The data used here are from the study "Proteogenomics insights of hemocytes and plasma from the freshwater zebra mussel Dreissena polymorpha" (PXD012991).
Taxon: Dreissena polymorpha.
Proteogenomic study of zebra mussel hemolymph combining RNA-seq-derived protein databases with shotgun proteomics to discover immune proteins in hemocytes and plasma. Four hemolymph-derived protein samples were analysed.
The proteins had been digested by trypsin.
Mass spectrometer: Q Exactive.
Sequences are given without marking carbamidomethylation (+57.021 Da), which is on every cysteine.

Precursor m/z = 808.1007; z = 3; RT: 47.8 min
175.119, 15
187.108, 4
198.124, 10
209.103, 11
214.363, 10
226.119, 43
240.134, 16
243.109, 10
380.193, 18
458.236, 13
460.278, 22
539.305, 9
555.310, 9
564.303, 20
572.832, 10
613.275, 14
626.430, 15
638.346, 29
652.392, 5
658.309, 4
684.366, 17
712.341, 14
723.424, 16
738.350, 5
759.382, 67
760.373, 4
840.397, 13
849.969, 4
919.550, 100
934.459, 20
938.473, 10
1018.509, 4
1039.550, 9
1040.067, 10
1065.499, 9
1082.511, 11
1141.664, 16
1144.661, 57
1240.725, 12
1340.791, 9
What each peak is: y1 +R (175.119), y4 +HQV (539.305), y5 +L (652.392), y6 +A (723.424), y8 +PV (919.550), y8++ (460.278), y10 +PQ (1144.661), y10++ (572.832), y12 +PV (1340.791), y16++ (849.969), y20++ (1039.550), b12 (1082.511), b3-H2O (240.134), b12-NH3 (1065.499), internal SV (187.108), internal PQ-CO (198.124), internal PQ (226.119), internal PGPQ (380.193)
Peptide call: ASVSPGPQPSSSPVPQPVALHQVR (prob. 0.90)
PTMs: none
Elemental formula: C106H172N32O33
Monoisotopic mass: 2421.2765 Da
Error: +1.6 ppm
Share of listed intensity explained: 53%
Cleavages seen: 9 of 23
Measured neutral mass: 2421.280 Da
Order not shown by the fragments: A1-S4, P5-Q8, P9-S12, P13-V14, P15-Q16, P17-V18, H21-V23